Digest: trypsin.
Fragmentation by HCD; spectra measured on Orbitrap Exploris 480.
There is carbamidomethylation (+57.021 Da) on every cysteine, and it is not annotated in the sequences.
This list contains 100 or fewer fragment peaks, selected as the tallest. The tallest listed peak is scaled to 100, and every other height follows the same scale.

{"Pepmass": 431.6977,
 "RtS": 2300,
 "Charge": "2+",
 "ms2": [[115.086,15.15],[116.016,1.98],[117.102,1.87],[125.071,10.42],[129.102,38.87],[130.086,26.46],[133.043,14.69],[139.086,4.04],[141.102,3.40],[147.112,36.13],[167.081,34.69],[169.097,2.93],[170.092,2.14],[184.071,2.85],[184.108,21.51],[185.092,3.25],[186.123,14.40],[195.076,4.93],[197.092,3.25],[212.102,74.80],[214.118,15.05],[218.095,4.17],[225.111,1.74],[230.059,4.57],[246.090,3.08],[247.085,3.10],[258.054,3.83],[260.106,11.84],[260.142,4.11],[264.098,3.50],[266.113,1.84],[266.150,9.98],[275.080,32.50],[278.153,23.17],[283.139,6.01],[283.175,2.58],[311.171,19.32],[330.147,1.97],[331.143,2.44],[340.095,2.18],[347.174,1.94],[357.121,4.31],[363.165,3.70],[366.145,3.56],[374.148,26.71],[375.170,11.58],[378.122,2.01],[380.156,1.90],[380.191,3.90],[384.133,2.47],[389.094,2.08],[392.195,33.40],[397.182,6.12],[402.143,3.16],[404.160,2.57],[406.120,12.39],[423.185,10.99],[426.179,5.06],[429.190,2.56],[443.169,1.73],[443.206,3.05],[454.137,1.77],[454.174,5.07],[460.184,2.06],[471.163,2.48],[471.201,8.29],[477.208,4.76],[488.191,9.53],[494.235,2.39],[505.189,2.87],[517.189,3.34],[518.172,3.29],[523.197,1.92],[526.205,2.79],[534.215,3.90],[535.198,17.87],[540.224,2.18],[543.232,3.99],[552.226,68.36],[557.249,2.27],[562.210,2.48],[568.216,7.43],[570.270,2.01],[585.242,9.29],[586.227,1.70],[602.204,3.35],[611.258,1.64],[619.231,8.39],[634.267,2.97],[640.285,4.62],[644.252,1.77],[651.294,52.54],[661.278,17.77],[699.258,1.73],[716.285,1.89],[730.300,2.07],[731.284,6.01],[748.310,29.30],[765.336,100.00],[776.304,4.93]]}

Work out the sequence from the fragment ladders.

Precursor m/z 431.6977 at 2+ works out to 861.381 Da neutral mass.

The y series goes from the C-terminus, and its starting value is water plus a proton (19.018):
y1 147.112: +128.094 = K
y2 278.153: +131.041 = M
y3 392.195: +114.042 = N
y4 552.226: +160.031 = C(+57.02)
y5 651.294: +99.068 = V
y6 765.336: +114.042 = N
Whole peptide (MH+) minus the last y ion: 97.05 = P

b series | from N-terminus | start H+ (1.007):
b2 212.102: +211.095 = a gap that could be N + P
b3 311.171: +99.069 = V
b4 471.201: +160.030 = C(+57.02)
b5 585.242: +114.041 = N
b6 716.285: +131.043 = M
Between the last b ion and the whole peptide (MH+ - H2O): 128.09 = K

The matched peptide is PNVCNMK, calculated mass 861.384 Da.

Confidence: 99%
Peak assignments:
  129.10 y1-H2O
  130.09 y1-NH3
  133.04 imm C(cam)
  147.11 y1
  184.11 a2
  186.12 internal-NV-CO
  195.08 b2-NH3
  212.10 b2
  214.12 internal-NV
  218.10 internal-NM-CO
  246.09 internal-NM
  247.09 internal-CN-CO
  260.11 internal-VC
  260.14 y2-H2O
  275.08 internal-CN
  278.15 y2
  283.18 a3
  311.17 b3
  374.15 internal-NVC
  375.17 y3-NH3
  392.20 y3
  406.12 internal-CNM
  423.19 prec-NH3^2
  443.21 a4
  454.17 b4-NH3
  471.20 b4
  488.19 internal-NVCN
  505.19 internal-VCNM
  534.22 y4-H2O
  535.20 y4-NH3
  552.23 y4
  557.25 a5
  568.22 b5-NH3
  585.24 b5
  634.27 y5-NH3
  651.29 y5
  699.26 b6-NH3
  716.29 b6
  748.31 y6-NH3
  765.34 y6